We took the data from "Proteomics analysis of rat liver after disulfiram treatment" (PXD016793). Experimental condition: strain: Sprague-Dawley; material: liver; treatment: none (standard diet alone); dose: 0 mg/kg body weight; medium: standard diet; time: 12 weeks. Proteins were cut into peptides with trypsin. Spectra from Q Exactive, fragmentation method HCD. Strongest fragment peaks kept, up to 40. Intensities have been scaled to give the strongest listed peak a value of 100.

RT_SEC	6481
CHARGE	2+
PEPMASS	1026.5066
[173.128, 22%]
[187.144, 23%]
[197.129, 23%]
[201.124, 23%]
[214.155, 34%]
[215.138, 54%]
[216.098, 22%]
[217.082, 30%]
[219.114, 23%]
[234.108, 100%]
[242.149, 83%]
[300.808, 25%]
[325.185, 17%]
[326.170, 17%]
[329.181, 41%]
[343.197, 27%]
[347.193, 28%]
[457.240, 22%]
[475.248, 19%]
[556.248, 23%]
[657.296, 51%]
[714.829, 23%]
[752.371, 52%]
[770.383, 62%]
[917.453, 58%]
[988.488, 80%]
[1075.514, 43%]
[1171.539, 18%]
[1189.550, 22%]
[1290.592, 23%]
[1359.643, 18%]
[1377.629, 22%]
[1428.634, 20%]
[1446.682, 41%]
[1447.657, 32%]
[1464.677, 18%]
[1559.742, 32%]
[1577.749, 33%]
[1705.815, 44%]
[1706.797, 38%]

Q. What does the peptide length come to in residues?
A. 19 amino acid residues.

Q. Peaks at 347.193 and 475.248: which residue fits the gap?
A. The step is 128.055; glutamine (Q) has residue mass 128.059 and matches it.

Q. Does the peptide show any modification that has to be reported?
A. No modification to report.

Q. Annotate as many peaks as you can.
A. 173.128 (internal SL-CO), 187.144 (internal TI-CO), 197.129 (internal TI-H2O), 201.124 (internal SL), 214.155 (internal LQ-CO), 215.138 (internal TI), 216.098 (y2-H2O), 217.082 (y2-NH3), 219.114 (b2), 234.108 (y2), 242.149 (internal LQ), 325.185 (internal QIT-H2O), 329.181 (y3-H2O), 343.197 (internal QIT), 347.193 (y3), 457.240 (y4-H2O), 475.248 (y4), 556.248 (b5), 657.296 (b6), 752.371 (b7-H2O), 770.383 (b7), 917.453 (b8), 988.488 (b9), 1075.514 (b10), 1171.539 (b11-H2O), 1189.550 (b11), 1290.592 (b12), 1359.643 (b13-H2O), 1377.629 (b13), 1446.682 (b14-H2O), 1447.657 (b14-NH3), 1464.677 (b14), 1559.742 (b15-H2O), 1577.749 (b15), 1705.815 (b16)

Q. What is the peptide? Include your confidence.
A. FAAEHTIFASNTSSLQITN (0.99)